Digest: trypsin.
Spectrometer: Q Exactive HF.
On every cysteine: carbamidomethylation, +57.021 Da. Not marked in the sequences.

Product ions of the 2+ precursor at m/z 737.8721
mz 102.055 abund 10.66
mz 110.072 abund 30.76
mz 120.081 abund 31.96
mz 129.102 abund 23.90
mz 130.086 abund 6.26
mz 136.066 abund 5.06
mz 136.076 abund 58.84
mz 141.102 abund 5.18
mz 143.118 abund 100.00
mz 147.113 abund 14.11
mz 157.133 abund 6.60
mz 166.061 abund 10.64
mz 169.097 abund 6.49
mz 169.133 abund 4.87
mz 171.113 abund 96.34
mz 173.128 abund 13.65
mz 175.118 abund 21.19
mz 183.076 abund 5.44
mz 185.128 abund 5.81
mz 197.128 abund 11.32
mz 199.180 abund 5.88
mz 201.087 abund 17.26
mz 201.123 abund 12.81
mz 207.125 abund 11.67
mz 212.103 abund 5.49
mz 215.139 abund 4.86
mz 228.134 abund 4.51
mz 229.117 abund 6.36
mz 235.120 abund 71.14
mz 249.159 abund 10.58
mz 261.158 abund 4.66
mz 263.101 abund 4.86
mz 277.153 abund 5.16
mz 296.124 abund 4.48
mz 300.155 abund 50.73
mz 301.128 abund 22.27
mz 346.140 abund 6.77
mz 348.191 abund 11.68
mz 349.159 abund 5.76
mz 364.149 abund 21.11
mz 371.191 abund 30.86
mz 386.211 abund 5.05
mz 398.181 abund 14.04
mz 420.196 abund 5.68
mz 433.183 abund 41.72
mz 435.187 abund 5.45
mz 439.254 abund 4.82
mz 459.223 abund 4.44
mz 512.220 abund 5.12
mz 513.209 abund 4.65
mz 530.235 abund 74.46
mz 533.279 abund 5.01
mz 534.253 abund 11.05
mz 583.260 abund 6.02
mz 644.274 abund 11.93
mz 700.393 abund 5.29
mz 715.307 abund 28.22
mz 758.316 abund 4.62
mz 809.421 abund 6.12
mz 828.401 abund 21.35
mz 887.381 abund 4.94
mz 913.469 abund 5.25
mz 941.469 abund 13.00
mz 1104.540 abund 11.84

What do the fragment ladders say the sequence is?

The precursor at m/z 737.8721, charge 2+, has a neutral mass of 1473.730 Da.

y series read C-terminus first; origin at water plus a proton (19.018):
y2 296.124: +277.106 = a gap that fits N + Y (order open)
y3 433.183: +137.059 = H
y4 530.235: +97.052 = P
y5 644.274: +114.039 = N
y6 715.307: +71.033 = A
y7 828.401: +113.094 = L/I
y8 941.469: +113.068 = L/I
y9 1104.540: +163.071 = Y
Delta mass, final y ion to intact peptide (MH+): 370.20 = an unread stretch

The b series goes from the N-terminus, and its starting value is a proton (1.007):
b2 171.113: +170.106 = a gap that fits A + V, or G + L/I (order open)
b3 300.155: +129.042 = E
b4 371.191: +71.036 = A
b5 534.253: +163.062 = Y

Combined: {170.106}EAYLLANPH{277.106}. These steps give only the mass of each gap. Each L may be isoleucine.

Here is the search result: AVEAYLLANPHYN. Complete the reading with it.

AV weighs 170.106, for the gap of 170.106.
YN weighs 277.106, for the gap of 277.106.
The peptide's calculated mass is 1473.725 Da.

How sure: secure
Marked peaks: 102.055 is immonium E, 110.072 is immonium H, 136.076 is immonium Y, 143.118 is a2, 157.133 is internal LA-CO, 171.113 is b2, 183.076 is internal EA-H2O, 185.128 is internal LA, 201.087 is internal EA, 201.123 is internal VE-CO, 207.125 is internal PH-CO, 212.103 is internal NP, 229.117 is internal VE, 235.120 is internal PH, 249.159 is internal YL-CO, 277.153 is internal YL, 296.124 is y2, 300.155 is b3, 301.128 is internal HY, 346.140 is internal EAY-H2O, 348.191 is internal AYL, 349.159 is internal NPH, 364.149 is internal EAY, 371.191 is b4, 398.181 is internal PHY, 420.196 is internal ANPH, 433.183 is y3, 512.220 is y4-H2O, 513.209 is y4-NH3, 530.235 is y4, 534.253 is b5, 644.274 is y5, 715.307 is y6, 828.401 is y7, 941.469 is y8, 1104.540 is y9